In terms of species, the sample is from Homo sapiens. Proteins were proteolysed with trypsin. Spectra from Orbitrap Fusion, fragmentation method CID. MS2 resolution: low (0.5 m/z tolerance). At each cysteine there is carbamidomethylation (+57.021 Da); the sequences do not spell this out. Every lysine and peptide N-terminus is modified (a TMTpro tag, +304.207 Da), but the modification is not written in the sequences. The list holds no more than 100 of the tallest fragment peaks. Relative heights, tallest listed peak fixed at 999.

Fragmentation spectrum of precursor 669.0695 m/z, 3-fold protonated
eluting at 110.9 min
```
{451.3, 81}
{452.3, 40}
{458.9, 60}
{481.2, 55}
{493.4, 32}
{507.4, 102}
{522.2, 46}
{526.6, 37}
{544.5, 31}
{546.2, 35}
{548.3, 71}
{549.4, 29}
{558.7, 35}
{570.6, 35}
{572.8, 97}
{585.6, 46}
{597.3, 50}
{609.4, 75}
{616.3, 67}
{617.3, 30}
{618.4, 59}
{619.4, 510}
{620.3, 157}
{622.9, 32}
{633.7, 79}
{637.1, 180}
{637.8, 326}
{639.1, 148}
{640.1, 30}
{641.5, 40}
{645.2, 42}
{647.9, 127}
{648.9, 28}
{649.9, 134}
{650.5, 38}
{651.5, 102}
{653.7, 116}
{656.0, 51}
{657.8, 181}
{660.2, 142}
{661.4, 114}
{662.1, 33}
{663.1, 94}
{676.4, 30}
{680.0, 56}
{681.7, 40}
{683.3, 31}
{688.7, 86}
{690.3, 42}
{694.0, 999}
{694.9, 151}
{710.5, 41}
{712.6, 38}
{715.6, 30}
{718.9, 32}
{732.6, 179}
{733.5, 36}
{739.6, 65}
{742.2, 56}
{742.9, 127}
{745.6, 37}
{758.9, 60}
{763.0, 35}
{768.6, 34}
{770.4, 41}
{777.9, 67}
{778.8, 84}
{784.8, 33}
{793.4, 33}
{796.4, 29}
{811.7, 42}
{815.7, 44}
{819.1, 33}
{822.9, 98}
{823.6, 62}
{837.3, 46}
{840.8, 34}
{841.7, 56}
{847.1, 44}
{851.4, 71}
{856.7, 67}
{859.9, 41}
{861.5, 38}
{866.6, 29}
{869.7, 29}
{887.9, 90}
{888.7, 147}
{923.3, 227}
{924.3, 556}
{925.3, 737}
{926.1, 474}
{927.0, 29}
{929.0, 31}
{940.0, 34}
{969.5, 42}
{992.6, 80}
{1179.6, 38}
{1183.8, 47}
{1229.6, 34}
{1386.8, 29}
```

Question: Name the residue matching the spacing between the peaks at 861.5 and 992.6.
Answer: The gap comes to 131.1. The residue that fits is methionine (M), residue mass 131.0.

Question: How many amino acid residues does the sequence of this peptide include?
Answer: Residue count: 9.

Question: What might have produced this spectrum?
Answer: FKEMELPAK
Conf.: 99%

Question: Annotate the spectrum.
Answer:
m/z 694.0: b6(2+)
m/z 619.4: y3
m/z 637.8: b5(2+)
m/z 732.6: y4
m/z 620.3: y3 isotope
m/z 507.4: b3(2+)
m/z 572.8: b4(2+)
m/z 663.1: precursor-H2O(3+)
m/z 451.3: y1
m/z 992.6: y6
m/z 861.5: y5
m/z 733.5: y4 isotope
m/z 1386.8: b6

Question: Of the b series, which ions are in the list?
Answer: b3, b4, b5 and b6.

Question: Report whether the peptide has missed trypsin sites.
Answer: Count: 1. Location: after K2.

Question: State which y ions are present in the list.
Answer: y1, y3, y4, y5 and y6.